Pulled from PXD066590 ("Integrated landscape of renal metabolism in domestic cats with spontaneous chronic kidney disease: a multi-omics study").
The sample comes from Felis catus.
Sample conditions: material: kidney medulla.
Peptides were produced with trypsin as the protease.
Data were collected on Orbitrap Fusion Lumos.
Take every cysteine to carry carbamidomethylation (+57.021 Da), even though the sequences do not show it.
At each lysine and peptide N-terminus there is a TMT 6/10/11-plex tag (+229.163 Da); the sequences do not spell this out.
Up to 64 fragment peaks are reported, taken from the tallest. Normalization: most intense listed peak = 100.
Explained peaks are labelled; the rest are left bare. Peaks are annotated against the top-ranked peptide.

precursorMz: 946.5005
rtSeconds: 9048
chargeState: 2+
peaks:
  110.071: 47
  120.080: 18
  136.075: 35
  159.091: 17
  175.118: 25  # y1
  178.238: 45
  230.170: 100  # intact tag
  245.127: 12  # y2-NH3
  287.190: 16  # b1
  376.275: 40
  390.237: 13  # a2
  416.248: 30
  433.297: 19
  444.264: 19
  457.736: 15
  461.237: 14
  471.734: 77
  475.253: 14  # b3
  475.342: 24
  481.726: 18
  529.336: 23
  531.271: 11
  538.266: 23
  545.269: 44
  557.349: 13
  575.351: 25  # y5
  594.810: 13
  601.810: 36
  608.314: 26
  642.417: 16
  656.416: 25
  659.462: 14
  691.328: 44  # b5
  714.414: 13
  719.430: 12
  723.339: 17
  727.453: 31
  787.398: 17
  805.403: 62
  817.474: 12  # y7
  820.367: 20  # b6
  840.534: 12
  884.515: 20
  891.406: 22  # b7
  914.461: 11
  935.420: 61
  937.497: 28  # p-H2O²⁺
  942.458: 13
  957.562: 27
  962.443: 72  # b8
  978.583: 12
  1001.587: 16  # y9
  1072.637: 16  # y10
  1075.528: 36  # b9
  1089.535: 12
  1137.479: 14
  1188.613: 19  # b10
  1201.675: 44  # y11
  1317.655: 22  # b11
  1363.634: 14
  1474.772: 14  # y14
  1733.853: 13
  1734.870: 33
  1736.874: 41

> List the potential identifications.
GMGTDEAAIIEILSSR
Estimated confidence: 99%
Competing matches: none

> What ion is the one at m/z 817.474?
That's y7 at m/z 817.474, in other words the last 7 residues (IEILSSR), charge 1+.

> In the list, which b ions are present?
b1, b3, b5, b6, b7, b8, b9, b10 and b11.